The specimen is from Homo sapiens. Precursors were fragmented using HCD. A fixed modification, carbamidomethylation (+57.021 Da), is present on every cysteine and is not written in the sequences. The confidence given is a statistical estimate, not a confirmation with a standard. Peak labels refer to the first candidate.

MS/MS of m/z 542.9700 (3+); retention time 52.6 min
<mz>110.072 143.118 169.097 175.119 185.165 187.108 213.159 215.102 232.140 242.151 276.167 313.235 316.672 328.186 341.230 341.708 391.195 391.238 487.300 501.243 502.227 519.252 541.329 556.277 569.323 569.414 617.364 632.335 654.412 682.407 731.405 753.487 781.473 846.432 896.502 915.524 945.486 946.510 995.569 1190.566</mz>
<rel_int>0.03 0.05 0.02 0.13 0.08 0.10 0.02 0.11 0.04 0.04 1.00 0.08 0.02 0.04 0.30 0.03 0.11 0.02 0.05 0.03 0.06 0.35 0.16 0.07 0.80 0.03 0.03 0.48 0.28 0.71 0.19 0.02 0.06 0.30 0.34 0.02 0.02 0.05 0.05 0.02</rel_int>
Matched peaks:
* 175.119 = y1
* 185.165 = internal-LV-CO
* 187.108 = internal-VD-CO
* 213.159 = internal-LV
* 215.102 = internal-VD
* 242.151 = internal-LQ
* 276.167 = y2
* 313.235 = a3
* 316.672 = y5²⁺
* 328.186 = internal-LVD
* 341.230 = b3
* 341.708 = b6²⁺
* 391.195 = y3
* 391.238 = b7²⁺
* 501.243 = y4-H2O
* 502.227 = y4-NH3
* 519.252 = y4
* 541.329 = a5
* 556.277 = internal-PMLVD
* 569.323 = b5
* 632.335 = y5
* 654.412 = a6
* 682.407 = b6
* 731.405 = y6
* 781.473 = b7
* 846.432 = y7
* 896.502 = b8
* 995.569 = b9
Plausible peptides:
1) RAIPMLVDVLQDTR, probability 99%
Theoretical neutral mass: 1625.8923 Da
Mass error: -2.5 ppm
Matched intensity: 94%
Protein match: Deoxyhypusine hydroxylase (DOHH, Q9BU89)
Position in protein: 69-82
Measured neutral mass: 1625.888 Da
Order not shown by the fragments: R1-I3, P4-M5